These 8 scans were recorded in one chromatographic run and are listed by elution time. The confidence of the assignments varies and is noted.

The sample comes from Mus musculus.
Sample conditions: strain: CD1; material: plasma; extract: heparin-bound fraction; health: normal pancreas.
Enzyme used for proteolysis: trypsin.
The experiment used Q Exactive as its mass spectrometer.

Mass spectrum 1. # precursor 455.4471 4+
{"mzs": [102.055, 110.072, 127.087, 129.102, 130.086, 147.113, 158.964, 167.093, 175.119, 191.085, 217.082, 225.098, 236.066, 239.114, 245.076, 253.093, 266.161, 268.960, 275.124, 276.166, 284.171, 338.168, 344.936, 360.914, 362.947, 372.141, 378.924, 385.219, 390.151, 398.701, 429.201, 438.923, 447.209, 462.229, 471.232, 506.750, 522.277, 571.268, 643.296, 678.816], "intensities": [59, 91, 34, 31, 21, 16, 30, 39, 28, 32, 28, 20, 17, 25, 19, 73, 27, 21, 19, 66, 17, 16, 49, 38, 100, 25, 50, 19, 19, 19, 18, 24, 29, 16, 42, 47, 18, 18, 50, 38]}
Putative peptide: M[Oxidation]ADEAGSEAH[Carbamidomethyl]REGETR
Estimated confidence: 55%
Close rivals: M[Oxidation]ADEAGSEAHRE[Carbamidomethyl]GETR (confidence 15%); something unlisted (confidence 30%)
Fragment annotation, assuming the first:
y1 +R	175.119
y2 +T	276.166
y4 +GE	462.229
y7++ +H[Carbamidomethyl]RE	471.232
y8++ +A	506.750
y8+++	338.168
y9++ +E	571.268
y11++ +GS	643.296
y11+++	429.201
y12++ +A	678.816
a2	191.085
E immonium	102.055
H immonium	110.072

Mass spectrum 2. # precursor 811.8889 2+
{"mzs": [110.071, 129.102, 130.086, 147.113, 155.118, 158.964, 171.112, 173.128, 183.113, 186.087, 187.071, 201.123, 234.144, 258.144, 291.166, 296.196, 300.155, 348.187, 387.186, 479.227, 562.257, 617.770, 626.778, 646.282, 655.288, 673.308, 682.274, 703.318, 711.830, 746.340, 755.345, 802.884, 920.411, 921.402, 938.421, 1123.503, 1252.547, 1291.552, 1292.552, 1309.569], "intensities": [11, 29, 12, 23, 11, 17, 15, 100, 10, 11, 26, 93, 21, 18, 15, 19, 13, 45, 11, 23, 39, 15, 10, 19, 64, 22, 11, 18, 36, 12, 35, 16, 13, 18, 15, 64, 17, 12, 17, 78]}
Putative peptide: LSIGEGQQHH[Carbamidomethyl]MGGSK
Estimated confidence: 70%
Close rivals: something unlisted (confidence 30%)
Fragment annotation:
y1 +K	147.113
y2 +S	234.144
y3 +G	291.166
y4 +G	348.187
y5 +M	479.227
y6 +H[Carbamidomethyl]	673.308
y8 +QH	938.421
y10 +GQ	1123.503
y10++	562.257
y11 +E	1252.547
y11++	626.778
y12 +G	1309.569
y12++	655.288
y13++ +I	711.830
y14++ +S	755.345
b2 +LS	201.123
y1-H2O	129.102
y1-NH3	130.086
y8-H2O	920.411
y8-NH3	921.402
y11-H2O++	617.770
y12-H2O	1291.552
y12-NH3	1292.552
y12-H2O++	646.282
y13-NH3++	703.318
y14-H2O++	746.340
b2-H2O	183.113
b3-H2O	296.196
a2	173.128
parent-H2O++	802.884
internal IG	171.112
internal GQ	186.087
internal GE	187.071
internal SIG	258.144
internal IGE	300.155
internal SIGE	387.186
H immonium	110.071

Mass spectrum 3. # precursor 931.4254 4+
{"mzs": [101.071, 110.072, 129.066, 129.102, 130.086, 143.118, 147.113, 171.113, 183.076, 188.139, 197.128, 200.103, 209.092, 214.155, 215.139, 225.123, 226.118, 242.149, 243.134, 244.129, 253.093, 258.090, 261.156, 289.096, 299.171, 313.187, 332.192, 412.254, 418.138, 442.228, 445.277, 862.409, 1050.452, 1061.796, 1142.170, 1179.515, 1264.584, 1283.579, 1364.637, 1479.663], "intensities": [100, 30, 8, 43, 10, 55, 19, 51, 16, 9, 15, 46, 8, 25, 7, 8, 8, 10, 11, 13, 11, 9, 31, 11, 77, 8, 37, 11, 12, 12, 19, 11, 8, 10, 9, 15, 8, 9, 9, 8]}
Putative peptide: VAQLEAQC[Carbamidomethyl]QEPC[Carbamidomethyl]KDSVQIHDTTGKDC[Carbamidomethyl]QEIANK, carrying a sodium ion in place of a proton (+21.982 Da) at an undetermined site
Estimated confidence: 40%
Close rivals: something unlisted (confidence 60%)
Fragment annotation:
y1 +K	147.113
y2 +N	261.156
y3 +A	332.192
y4 +I	445.277
y7 +C[Carbamidomethyl]QE	862.409
y12	1364.637
y13 +D	1479.663
y29+++	1142.170
b2 +VA	171.113
b3 +Q	299.171
b4 +L	412.254
b10	1179.515
y1-H2O	129.102
y1-NH3	130.086
y2-NH3	244.129
a2	143.118
internal AQ	200.103
internal QL-CO	214.155
internal EI-CO	215.139
internal EI-H2O	225.123
internal QL	242.149
internal EI	243.134
internal HD	253.093
internal PC[Carbamidomethyl]	258.090
internal QC[Carbamidomethyl]	289.096
internal AQL	313.187
internal C[Carbamidomethyl]QE	418.138
internal QEIA	442.228
Q immonium	101.071
H immonium	110.072

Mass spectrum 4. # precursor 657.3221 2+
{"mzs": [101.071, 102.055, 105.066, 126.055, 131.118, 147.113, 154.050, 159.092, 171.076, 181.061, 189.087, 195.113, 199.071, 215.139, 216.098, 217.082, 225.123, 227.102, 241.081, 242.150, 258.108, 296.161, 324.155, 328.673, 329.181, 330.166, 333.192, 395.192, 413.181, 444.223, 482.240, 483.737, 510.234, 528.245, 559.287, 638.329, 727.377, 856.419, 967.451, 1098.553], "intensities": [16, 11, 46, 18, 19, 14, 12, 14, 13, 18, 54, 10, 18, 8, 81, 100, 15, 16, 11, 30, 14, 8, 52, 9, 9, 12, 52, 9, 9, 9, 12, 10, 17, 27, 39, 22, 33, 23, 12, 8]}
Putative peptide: SQLQ[Deamidated]EAPPEWK
Estimated confidence: 80%
Close rivals: SQ[Deamidated]LQEAPPEWK (confidence 15%)
Source protein: Fibrinogen alpha chain (Fga, E9PV24)
Fragment annotation, assuming the first:
y1 +K	147.113
y2 +W	333.192
y4 +PE	559.287
y5++ +P	328.673
y6 +A	727.377
y7 +E	856.419
y9 +LQ[Deamidated]	1098.553
b2 +SQ	216.098
b3 +L	329.181
y3-H2O	444.223
y5-H2O	638.329
y8-H2O	967.451
b2-NH3	199.071
internal PPE	324.155
internal EAPP	395.192
internal PEW	413.181
internal PPEW	510.234
Q immonium	101.071
E immonium	102.055
W immonium	159.092

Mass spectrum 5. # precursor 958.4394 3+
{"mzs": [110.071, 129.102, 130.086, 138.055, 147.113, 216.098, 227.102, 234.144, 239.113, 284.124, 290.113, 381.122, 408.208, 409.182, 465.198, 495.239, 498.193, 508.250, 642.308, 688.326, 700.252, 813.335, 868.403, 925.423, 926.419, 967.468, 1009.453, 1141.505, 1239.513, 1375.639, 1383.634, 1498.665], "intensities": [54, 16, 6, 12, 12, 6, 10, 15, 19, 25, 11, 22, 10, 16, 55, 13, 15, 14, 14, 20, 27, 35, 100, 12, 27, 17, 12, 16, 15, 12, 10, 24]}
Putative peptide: [Carbamidomethyl]-THSDSDILTNIEDPSSHVPEFSSSSK
Estimated confidence: 40%
Close rivals: THSD[Carbamidomethyl]SDILTNIEDPSSHVPEFSSSSK (confidence 25%); something unlisted (confidence 35%)
Fragment annotation, assuming the first:
y1 +K	147.113
y2 +S	234.144
y4 +SS	408.208
y5 +S	495.239
y6 +F	642.308
y8 +PE	868.403
y9 +V	967.468
y13	1375.639
y13++	688.326
b4	498.193
b6 +SD	700.252
b7 +I	813.335
b8 +L	926.419
b10 +TN	1141.505
b12 +IE	1383.634
b13 +D	1498.665
y1-H2O	129.102
y1-NH3	130.086
b9-H2O	1009.453
internal TN	216.098
internal PE	227.102
internal PSSH	409.182
internal PSSHV	508.250
H immonium	110.071

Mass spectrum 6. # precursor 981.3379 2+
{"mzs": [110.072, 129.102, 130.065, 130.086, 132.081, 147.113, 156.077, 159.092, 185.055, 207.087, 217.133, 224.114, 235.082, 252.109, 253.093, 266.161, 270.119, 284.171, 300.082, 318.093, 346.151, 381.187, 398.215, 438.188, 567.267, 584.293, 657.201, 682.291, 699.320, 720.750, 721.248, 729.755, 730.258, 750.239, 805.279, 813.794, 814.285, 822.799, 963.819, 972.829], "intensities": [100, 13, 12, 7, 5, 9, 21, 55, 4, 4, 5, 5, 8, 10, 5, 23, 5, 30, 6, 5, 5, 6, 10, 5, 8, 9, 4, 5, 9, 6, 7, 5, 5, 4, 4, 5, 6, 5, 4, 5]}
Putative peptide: DSDWPFC[Carbamidomethyl]SDDDWNHK, carrying a calcium ion in place of two protons (+37.947 Da) at an undetermined site
Estimated confidence: 90%
Source protein: Fibrinogen alpha chain (Fga, E9PV24)
Fragment annotation:
y1 +K	147.113
y2 +H	284.171
y3 +N	398.215
y4 +W	584.293
y5 +D	699.320
y11++	729.755
y12++ +W	822.799
b3 +DSD	318.093
y1-H2O	129.102
y1-NH3	130.086
y2-H2O	266.161
y3-NH3	381.187
y4-NH3	567.267
y5-NH3	682.291
y11-H2O++	720.750
y11-NH3++	721.248
y12-H2O++	813.794
y12-NH3++	814.285
b2-H2O	185.055
b3-H2O	300.082
parent-NH3++	972.829
internal NH-CO	224.114
internal NH	252.109
internal WNH	438.188
H immonium	110.072
W immonium	159.092
y11++ isotope	730.258

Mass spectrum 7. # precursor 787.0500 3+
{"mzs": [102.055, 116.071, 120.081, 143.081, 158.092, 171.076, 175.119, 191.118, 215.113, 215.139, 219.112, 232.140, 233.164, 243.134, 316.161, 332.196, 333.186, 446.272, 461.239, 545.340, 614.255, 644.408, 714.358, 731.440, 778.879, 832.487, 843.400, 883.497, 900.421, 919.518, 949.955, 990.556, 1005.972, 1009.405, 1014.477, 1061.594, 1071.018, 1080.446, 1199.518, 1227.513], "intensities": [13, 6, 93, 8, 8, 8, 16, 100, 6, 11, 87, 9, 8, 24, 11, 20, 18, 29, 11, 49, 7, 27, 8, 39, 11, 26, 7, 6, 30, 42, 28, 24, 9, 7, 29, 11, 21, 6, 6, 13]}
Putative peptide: AFLEVNEEGSEAAASTSVVITGR, carrying a sodium ion in place of a proton (+21.982 Da) at an undetermined site
Estimated confidence: 90%
Source protein: Antithrombin-III (Serpinc1, P32261)
Fragment annotation:
y1 +R	175.119
y2 +G	232.140
y3 +T	333.186
y4 +I	446.272
y5 +V	545.340
y6 +V	644.408
y7 +S	731.440
y8 +T	832.487
y9 +S	919.518
y10 +A	990.556
y11 +A	1061.594
y16++	778.879
y17++ +E	843.400
y18++ +N	900.421
y19++ +V	949.955
y20++ +E	1014.477
y21++ +L	1071.018
b2 +AF	219.112
b3 +L	332.196
b4 +E	461.239
b11	1227.513
y1-NH3	158.092
y2-NH3	215.113
y3-NH3	316.161
y20-NH3++	1005.972
a2	191.118
a11	1199.518
internal AA	143.081
internal IT	215.139
internal LE	243.134
E immonium	102.055
F immonium	120.081

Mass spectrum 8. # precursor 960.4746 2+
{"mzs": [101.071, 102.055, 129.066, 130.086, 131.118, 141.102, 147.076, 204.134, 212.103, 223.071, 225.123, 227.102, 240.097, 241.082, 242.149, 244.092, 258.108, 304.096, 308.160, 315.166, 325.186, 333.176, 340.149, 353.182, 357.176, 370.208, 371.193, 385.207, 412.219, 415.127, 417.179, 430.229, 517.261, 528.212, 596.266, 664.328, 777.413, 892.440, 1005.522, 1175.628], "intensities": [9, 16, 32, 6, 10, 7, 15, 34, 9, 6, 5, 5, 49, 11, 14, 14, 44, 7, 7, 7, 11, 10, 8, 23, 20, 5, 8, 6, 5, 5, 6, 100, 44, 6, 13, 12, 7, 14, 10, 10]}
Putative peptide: EQLQDMGLIDLFSPE[Carbamidomethyl]K
Estimated confidence: 45%
Close rivals: EQLQDMGLIDLFSPEK[Carbamidomethyl] (confidence 30%); something unlisted (confidence 25%)
Fragment annotation, assuming the first:
y2 +E[Carbamidomethyl]K	333.176
y3 +P	430.229
y4 +S	517.261
y5 +F	664.328
y6 +L	777.413
y7 +D	892.440
y8 +I	1005.522
y10 +GL	1175.628
b2 +EQ	258.108
b3 +L	371.193
y1-NH3	130.086
y2-H2O	315.166
y3-H2O	412.219
b2-H2O	240.097
b2-NH3	241.082
b3-H2O	353.182
b5-H2O	596.266
a1	102.055
internal QL	242.149
internal QD	244.092
internal DMG	304.096
internal LQD	357.176
internal QLQ	370.208
internal DMGL	417.179
Q immonium	101.071